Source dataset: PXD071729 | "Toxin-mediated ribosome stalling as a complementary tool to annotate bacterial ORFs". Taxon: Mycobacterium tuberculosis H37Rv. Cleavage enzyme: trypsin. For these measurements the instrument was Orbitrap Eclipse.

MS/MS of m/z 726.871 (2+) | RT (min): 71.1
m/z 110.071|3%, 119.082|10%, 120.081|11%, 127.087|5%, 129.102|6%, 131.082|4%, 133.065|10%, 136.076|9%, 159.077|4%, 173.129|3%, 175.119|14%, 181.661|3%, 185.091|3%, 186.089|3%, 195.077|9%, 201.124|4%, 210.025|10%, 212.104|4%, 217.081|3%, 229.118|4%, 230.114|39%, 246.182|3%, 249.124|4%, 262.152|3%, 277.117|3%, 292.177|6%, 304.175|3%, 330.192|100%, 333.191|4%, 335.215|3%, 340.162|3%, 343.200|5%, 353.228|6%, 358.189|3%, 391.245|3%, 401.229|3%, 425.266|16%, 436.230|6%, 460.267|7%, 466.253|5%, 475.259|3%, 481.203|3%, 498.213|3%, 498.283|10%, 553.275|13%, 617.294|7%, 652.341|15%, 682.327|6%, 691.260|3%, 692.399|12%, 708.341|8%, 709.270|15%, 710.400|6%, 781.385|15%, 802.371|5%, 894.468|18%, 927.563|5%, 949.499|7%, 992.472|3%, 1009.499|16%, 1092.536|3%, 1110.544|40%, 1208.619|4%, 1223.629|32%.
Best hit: TQITDLEVGYSAR (confidence 0.99)
Modifications: none | Chemical formula: C62H101N17O23 | Theoretical neutral mass: 1451.7256 Da | Explained intensity: 38% | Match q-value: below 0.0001 | Residues whose order the peaks leave open: T1-Q2, G9-Y10, S11-A12
Ions assigned: imm. Y at 136.08; y1 at 175.12; b2-H2O at 212.10; b2 at 230.11; y3 at 333.19; b3 at 343.20; y5 at 553.28; y6 at 652.34; y7 at 781.39; y8 at 894.47; y9-NH3 at 992.47; y9 at 1009.50; y10-H2O at 1092.54; y10 at 1110.54; y11 at 1223.63